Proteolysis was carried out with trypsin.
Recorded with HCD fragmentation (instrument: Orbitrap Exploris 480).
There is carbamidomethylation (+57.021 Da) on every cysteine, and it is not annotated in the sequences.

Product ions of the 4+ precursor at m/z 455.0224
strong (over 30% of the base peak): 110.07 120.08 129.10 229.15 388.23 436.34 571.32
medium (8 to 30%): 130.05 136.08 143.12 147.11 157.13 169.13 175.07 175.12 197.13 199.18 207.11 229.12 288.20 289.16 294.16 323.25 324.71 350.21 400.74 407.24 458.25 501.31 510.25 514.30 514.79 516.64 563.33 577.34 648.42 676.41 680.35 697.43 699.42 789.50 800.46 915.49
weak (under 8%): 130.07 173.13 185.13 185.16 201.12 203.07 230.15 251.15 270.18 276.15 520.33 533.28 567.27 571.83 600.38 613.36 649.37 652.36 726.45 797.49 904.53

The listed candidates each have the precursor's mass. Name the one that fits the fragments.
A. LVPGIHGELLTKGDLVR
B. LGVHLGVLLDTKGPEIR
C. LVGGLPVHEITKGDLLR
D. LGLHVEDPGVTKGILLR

LGVHLGVLLDTKGPEIR, option B.

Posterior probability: 99%
Assigned peaks:
175.12: y_1
288.20: y_2
514.30: y_4
571.32: y_5
699.42: y_6
350.21: y_6 2+
800.46: y_7
400.74: y_7 2+
915.49: y_8
458.25: y_8 2+
514.79: y_9 2+
649.37: y_12 2+
516.64: y_14 3+
270.18: b_3
407.24: b_4
520.33: b_5
577.34: b_6
676.41: b_7
789.50: b_8
143.12: a_2
648.42: a_7
294.16: int. GVH
110.07: imm H